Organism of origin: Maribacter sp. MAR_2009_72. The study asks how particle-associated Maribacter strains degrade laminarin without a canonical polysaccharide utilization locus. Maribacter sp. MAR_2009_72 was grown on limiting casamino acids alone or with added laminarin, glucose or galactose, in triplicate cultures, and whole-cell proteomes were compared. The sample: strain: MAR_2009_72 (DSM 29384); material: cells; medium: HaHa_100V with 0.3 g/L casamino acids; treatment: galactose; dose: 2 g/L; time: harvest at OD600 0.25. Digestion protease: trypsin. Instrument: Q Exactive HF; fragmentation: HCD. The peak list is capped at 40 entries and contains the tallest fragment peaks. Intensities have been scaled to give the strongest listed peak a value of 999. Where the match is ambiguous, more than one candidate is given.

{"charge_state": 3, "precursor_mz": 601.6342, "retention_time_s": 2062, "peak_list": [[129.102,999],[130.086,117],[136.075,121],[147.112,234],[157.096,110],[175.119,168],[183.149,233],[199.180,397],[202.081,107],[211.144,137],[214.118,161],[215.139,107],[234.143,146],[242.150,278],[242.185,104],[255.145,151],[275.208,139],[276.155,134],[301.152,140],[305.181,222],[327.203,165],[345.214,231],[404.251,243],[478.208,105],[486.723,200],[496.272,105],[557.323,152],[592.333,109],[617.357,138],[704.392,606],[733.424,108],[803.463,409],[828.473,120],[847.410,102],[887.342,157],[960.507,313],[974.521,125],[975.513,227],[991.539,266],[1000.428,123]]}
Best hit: GVMM[Oxidation]SHNNLVSNVVASK
Posterior probability: 0.50
Other possibilities: GVM[Oxidation]MSHNNLVSNVVASK (0.45)
Too few site-determining ions to place the modification firmly.
Neutral mass: 1801.881 Da
Peaks accounted for (first sequence):
129.102 → a2+
130.086 → y1-NH3+
147.112 → y1+
157.096 → b2+
202.081 → int(SN)
214.118 → int(NV)
234.143 → y2+
301.152 → int(VSN)
305.181 → y3+
327.203 → int(NLV)
404.251 → y4+
617.357 → y6+
704.392 → y7+
803.463 → y8+
887.342 → b8+
1000.428 → b9+